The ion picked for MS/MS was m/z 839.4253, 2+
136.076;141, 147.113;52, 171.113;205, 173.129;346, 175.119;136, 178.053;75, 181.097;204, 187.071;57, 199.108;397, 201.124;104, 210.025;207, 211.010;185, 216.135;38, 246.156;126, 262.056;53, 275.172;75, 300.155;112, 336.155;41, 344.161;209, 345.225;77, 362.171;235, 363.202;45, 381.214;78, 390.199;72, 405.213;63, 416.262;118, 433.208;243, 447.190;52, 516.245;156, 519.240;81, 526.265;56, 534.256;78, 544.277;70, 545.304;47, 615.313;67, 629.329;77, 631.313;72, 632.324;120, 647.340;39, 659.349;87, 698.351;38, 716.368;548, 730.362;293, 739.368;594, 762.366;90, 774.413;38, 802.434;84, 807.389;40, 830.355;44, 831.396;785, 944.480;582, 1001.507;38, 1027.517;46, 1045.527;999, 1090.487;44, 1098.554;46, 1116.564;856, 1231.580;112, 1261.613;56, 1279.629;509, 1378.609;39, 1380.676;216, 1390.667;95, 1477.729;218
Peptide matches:
- SLPTYATLDGNEAVAR (confident)
PTMs: none | Formula: C72H116N20O26 | Intensity explained: 81% | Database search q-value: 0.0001 | Precursor neutral mass: 1676.836 Da | Residues the ladder does not order: S1-L2
Identified fragments:
136.076;141 "Imm-Y", 147.113;52 "?", 171.113;205 "int AV", 173.129;346 "a2", 175.119;136 "y1", 178.053;75 "?", 181.097;204 "int PT-H2O", 187.071;57 "?", 199.108;397 "int PT", 201.124;104 "b2", 210.025;207 "?", 211.010;185 "?", 216.135;38 "?", 246.156;126 "y2", 262.056;53 "?", 275.172;75 "?", 300.155;112 "int EAV", 336.155;41 "int TYA", 344.161;209 "int PTY-H2O", 345.225;77 "y3", 362.171;235 "int PTY", 363.202;45 "?", 381.214;78 "b4-H2O", 390.199;72 "?", 405.213;63 "?", 416.262;118 "y4", 433.208;243 "int PTYA", 447.190;52 "?", 516.245;156 "?", 519.240;81 "?", 526.265;56 "?", 534.256;78 "int PTYAT", 544.277;70 "b5-H2O", 545.304;47 "y5", 615.313;67 "b6-H2O", 629.329;77 "?", 631.313;72 "y12-H2O++", 632.324;120 "?", 647.340;39 "int PTYATL", 659.349;87 "y6", 698.351;38 "y7-H2O", 716.368;548 "y7", 730.362;293 "y14-H2O++", 739.368;594 "y14++", 762.366;90 "?", 774.413;38 "?", 802.434;84 "?", 807.389;40 "?", 830.355;44 "?", 831.396;785 "y8", 944.480;582 "y9", 1001.507;38 "?", 1027.517;46 "y10-H2O", 1045.527;999 "y10", 1090.487;44 "?", 1098.554;46 "y11-H2O", 1116.564;856 "y11", 1231.580;112 "?", 1261.613;56 "y12-H2O", 1279.629;509 "y12", 1378.609;39 "?", 1380.676;216 "y13", 1390.667;95 "?", 1477.729;218 "y14"

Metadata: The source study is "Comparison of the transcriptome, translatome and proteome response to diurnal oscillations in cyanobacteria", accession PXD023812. The specimen is from Synechocystis sp. PCC 6803 substr. GT-I. Sample conditions: strain: PCC 6803 substrain GT-I; material: cells; medium: BG-11; setting: turbidostat photobioreactor, artificial day-night light regime, 7% CO2. For digestion, trypsin was used. Tandem mass spectra were obtained on Q Exactive HF by means of HCD fragmentation.